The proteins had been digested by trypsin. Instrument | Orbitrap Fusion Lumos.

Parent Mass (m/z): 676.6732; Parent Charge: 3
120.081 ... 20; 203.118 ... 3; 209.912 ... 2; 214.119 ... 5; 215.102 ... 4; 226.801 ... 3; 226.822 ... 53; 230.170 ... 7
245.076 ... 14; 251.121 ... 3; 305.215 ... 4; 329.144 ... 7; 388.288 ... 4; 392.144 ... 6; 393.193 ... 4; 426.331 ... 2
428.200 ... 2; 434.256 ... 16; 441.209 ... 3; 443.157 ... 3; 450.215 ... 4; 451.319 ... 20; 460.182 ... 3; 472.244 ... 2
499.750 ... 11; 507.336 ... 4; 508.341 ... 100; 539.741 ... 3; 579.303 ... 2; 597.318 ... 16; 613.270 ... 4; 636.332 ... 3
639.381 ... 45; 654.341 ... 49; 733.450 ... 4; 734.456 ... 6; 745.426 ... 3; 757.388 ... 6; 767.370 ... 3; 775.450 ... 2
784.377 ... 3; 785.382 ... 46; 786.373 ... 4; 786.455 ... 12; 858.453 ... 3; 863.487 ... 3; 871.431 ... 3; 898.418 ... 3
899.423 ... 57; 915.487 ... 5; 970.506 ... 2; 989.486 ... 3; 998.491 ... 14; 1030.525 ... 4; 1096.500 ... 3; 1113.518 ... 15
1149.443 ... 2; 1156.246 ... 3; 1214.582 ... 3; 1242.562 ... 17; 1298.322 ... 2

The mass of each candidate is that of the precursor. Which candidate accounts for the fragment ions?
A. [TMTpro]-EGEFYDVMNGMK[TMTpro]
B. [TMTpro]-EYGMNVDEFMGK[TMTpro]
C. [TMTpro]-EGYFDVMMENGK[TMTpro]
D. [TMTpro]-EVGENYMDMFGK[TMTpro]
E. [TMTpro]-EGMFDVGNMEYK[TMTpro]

Option: B; peptide: [TMTpro]-EYGMNVDEFMGK[TMTpro]. Matched b and y ions: 3 for A, 14 for B, 4 for C, 5 for D and 2 for E.

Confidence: 99%
Matched peaks:
imm. F 120.081
internal NV 214.119
internal VD 215.102
internal DE 245.076
tag ion 305.215
internal NVD 329.144
internal DEF 392.144
b1 434.256
y1 451.319
internal MNVD 460.182
y2 508.341
b2-H2O 579.303
b2 597.318
b3-H2O 636.332
y3 639.381
b3 654.341
a4 757.388
b4-H2O 767.370
b4 785.382
y4 786.455
a5 871.431
b5 899.423
y5 915.487
b6 998.491
y6 1030.525
b7-NH3 1096.500
b7 1113.518
b8 1242.562